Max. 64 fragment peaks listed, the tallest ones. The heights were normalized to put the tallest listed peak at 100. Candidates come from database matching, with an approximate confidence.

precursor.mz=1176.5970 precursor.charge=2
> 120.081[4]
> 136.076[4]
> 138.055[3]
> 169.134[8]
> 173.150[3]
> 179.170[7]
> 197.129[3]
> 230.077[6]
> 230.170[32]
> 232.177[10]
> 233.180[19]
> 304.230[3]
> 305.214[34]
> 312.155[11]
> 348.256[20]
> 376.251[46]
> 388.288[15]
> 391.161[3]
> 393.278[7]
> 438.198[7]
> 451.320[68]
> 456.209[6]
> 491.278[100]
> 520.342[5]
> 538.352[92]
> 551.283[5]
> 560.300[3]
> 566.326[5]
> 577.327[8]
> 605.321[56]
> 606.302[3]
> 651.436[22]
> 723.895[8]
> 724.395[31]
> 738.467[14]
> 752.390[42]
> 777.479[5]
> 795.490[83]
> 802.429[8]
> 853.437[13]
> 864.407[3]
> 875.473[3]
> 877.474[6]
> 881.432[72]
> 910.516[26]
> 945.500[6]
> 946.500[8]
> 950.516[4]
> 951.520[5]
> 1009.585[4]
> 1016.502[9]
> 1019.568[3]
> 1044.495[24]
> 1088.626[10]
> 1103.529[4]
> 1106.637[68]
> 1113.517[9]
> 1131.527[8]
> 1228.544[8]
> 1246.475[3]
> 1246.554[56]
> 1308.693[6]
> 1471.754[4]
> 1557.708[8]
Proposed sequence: [TMTpro]-ADNFEYSDPVDGSISK[TMTpro]
Confidence: 99%
Calculated monoisotopic mass: 2351.1778 Da
Precursor mass error: +0.7 ppm
Source protein: Phosphoglucomutase-1 (Pgm1, P38652)
Residues: 471-486
Organism: Rattus norvegicus
Neutral mass: 2351.179 Da
Order not shown by the fragments: none
Marked peaks:
> 120.081[4] imm F
> 136.076[4] imm Y
> 138.055[3] ?
> 169.134[8] int PV-CO
> 173.150[3] ?
> 179.170[7] ?
> 197.129[3] int PV
> 230.077[6] int DN
> 230.170[32] ?
> 232.177[10] ?
> 233.180[19] ?
> 304.230[3] ?
> 305.214[34] cleaved tag
> 312.155[11] int DPV
> 348.256[20] a1
> 376.251[46] b1
> 388.288[15] ?
> 391.161[3] int NFE
> 393.278[7] ?
> 438.198[7] ?
> 451.320[68] y1
> 456.209[6] int PVDGS
> 491.278[100] b2
> 520.342[5] y2-H2O
> 538.352[92] y2
> 551.283[5] ?
> 560.300[3] ?
> 566.326[5] ?
> 577.327[8] a3
> 605.321[56] b3
> 606.302[3] ?
> 651.436[22] y3
> 723.895[8] ?
> 724.395[31] a4
> 738.467[14] y4
> 752.390[42] b4
> 777.479[5] y5-H2O
> 795.490[83] y5
> 802.429[8] ?
> 853.437[13] a5
> 864.407[3] b5-NH3
> 875.473[3] ?
> 877.474[6] ?
> 881.432[72] b5
> 910.516[26] y6
> 945.500[6] ?
> 946.500[8] ?
> 950.516[4] ?
> 951.520[5] ?
> 1009.585[4] y7
> 1016.502[9] a6
> 1019.568[3] ?
> 1044.495[24] b6
> 1088.626[10] y8-H2O
> 1103.529[4] a7
> 1106.637[68] y8
> 1113.517[9] b7-H2O
> 1131.527[8] b7
> 1228.544[8] b8-H2O
> 1246.475[3] ?
> 1246.554[56] b8
> 1308.693[6] y10
> 1471.754[4] y11
> 1557.708[8] b11

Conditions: Sample organism: Rattus norvegicus. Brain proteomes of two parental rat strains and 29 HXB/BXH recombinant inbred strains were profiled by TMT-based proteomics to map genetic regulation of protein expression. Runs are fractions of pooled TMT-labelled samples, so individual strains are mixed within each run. Recorded for this sample: material: whole brain. Digestion of the proteins employed trypsin. Peptides were fragmented with HCD and the spectra were recorded on Orbitrap Fusion.